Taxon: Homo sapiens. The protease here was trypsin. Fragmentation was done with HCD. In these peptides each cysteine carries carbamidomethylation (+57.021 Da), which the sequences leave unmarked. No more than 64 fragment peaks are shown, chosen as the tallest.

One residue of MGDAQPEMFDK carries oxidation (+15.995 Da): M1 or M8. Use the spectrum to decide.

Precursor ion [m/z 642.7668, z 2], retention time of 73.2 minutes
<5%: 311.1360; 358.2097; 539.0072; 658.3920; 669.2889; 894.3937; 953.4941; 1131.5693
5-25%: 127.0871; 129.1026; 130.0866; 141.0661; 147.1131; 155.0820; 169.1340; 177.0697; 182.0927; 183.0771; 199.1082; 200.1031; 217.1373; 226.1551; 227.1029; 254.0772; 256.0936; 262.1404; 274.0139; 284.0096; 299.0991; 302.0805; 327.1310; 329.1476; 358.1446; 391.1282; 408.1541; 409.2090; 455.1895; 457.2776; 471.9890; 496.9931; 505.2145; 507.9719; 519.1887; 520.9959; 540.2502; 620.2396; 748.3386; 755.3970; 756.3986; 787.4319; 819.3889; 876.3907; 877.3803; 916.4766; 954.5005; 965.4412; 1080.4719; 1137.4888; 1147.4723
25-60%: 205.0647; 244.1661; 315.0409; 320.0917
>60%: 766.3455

The site that agrees with b2 at 205.0647, b3 at 320.0917 and y6 at 766.3455 is M1 and not M8. The modification is placed on M1, which gives M[+15.9949]GDAQPEMFDK.

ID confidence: 99%
Marked peaks: 766.35 y6; 320.09 b3; 205.06 b2; 540.25 y4; 409.21 y3; 391.13 b4; 262.14 y2; 147.11 y1; 877.38 y7-NH3; 965.44 y8; 620.24 internal PEMFD; 455.19 b5-CH4SO; 256.09 b3-CH4SO; 200.10 internal AQ; 227.10 internal PE; 129.10 y1-H2O; 358.14 internal PEM; 177.07 a2; 1080.47 y9; 519.19 b5; 199.11 internal PE-CO; 327.13 b4-CH4SO; 130.09 y1-NH3; 141.07 b2-CH4SO; 1137.49 y10; 748.34 y6-H2O; 302.08 b3-H2O; 505.21 internal PEMF; 876.39 y7-H2O; 669.29 y5